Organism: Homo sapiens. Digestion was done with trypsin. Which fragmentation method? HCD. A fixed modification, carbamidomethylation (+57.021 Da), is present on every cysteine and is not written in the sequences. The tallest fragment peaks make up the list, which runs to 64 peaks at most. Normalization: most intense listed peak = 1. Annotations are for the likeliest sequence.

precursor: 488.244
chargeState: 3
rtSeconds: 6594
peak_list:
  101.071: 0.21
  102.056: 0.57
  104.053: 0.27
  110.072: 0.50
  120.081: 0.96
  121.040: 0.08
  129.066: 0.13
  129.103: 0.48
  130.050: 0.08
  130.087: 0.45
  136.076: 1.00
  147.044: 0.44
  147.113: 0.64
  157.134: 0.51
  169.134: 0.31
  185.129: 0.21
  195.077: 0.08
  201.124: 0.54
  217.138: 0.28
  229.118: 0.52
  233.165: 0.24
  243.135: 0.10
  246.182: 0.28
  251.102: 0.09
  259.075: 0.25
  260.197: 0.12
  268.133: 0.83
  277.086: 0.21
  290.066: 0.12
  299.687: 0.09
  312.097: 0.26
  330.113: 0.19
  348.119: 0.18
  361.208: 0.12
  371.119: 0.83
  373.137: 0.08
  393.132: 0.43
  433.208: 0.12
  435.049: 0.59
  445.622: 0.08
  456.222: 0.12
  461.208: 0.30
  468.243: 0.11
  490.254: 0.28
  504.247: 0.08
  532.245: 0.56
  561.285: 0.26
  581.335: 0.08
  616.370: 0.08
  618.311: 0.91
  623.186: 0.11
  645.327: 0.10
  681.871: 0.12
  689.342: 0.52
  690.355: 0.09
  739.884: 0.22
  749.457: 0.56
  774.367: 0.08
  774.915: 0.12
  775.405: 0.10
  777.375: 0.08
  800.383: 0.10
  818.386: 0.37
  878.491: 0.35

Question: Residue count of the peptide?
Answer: Its length is 14 residues.

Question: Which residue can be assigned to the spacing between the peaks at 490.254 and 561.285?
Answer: The spacing comes out at 71.031. That corresponds to alanine (A), residue mass 71.037.

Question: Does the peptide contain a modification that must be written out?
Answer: Reportable modification: yes; oxidation on M4.

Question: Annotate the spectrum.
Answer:
| m/z | ion |
|---|---|
| 102.06 | imm E |
| 104.05 | imm M |
| 129.10 | y1-H2O+ |
| 130.09 | y1-NH3+ |
| 147.11 | y1+ |
| 157.13 | a2+ |
| 185.13 | b2+ |
| 246.18 | y2+ |
| 361.21 | y3+ |
| 373.14 | internal GAED |
| 433.21 | a4+ |
| 461.21 | b4+ |
| 468.24 | b5-CH4SO+ |
| 490.25 | y4+ |
| 504.25 | a5+ |
| 532.25 | b5+ |
| 561.29 | y5+ |
| 618.31 | y6+ |
| 645.33 | b6+ |
| 689.34 | y7+ |
| 774.37 | b7+ |
| 800.38 | y8-H2O+ |
| 818.39 | y8+ |

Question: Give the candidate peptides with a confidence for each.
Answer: ALEM(ox)AIEAGAEDVK - 0.99

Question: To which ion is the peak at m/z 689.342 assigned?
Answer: m/z 689.342 is labelled y7+, which refers to the last 7 residues (AGAEDVK), charge 1+.

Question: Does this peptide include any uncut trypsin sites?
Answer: No missed cleavages.

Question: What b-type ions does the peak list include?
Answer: b2, b4, b5, b6 and b7.